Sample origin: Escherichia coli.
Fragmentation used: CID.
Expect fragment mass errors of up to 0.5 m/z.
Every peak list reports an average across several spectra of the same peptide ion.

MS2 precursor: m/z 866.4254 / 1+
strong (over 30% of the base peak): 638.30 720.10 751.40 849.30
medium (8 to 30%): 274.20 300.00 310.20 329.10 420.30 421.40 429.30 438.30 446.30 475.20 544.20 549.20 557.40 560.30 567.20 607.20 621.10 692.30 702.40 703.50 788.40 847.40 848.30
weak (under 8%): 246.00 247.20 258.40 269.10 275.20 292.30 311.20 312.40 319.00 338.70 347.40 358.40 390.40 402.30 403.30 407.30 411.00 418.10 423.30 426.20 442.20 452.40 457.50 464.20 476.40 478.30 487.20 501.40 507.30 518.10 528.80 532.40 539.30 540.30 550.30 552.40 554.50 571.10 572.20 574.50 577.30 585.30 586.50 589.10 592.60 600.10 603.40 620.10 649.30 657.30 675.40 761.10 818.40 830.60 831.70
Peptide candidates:
1. DIAEQYK: 99%
Modifications: none | Elemental formula: C38H59N9O14 | Matched intensity: 48% | Cleavages seen: 6 of 6 | Species: Escherichia coli
Matched peaks:
751.40,y6
849.30,precursor-NH3
638.30,y5
720.10,b6
438.30,y3
557.40,b5
420.30,y3-H2O
567.20,y4
549.20,y4-H2O
702.40,b6-H2O
692.30,a6
310.20,y2
300.00,b3
429.30,b4